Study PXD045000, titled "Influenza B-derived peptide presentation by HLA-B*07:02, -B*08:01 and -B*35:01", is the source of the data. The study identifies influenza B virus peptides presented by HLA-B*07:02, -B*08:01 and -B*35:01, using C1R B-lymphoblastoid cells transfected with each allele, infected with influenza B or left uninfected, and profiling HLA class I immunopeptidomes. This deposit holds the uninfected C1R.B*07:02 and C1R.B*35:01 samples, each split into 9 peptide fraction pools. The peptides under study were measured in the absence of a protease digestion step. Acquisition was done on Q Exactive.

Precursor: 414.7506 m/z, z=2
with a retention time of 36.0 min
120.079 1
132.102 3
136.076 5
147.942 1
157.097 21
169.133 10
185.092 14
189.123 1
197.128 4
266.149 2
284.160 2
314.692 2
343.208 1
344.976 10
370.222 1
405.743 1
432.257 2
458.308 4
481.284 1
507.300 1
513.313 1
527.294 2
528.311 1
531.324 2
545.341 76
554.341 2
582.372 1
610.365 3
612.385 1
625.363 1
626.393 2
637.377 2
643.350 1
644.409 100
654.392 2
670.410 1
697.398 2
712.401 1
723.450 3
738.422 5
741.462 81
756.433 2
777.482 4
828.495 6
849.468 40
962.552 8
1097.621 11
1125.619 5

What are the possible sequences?
1) SPVSRIGL [0.99]

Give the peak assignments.
132.102 -> y1 | 189.123 -> y2 | 458.308 -> y4 | 545.341 -> y5 | 644.409 -> y6 | 741.462 -> y7 | 185.092 -> b2 | 284.160 -> b3 | 527.294 -> b5 | 697.398 -> b7 | 528.311 -> y5-NH3 | 626.393 -> y6-H2O | 723.450 -> y7-H2O | 266.149 -> b3-H2O | 157.097 -> a2 | 405.743 -> precursor-H2O++ | 828.495 -> precursor | 169.133 -> internal PV-CO | 197.128 -> internal PV | 343.208 -> internal VSR | 610.365 -> internal PVSRIG

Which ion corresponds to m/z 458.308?
Ion: y4. m/z: 458.308. Corresponds to the last 4 residues (RIGL), charge 1+.

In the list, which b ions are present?
b2, b3, b5 and b7.

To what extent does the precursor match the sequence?
The expected m/z is 414.7505, making the error +0.2 ppm.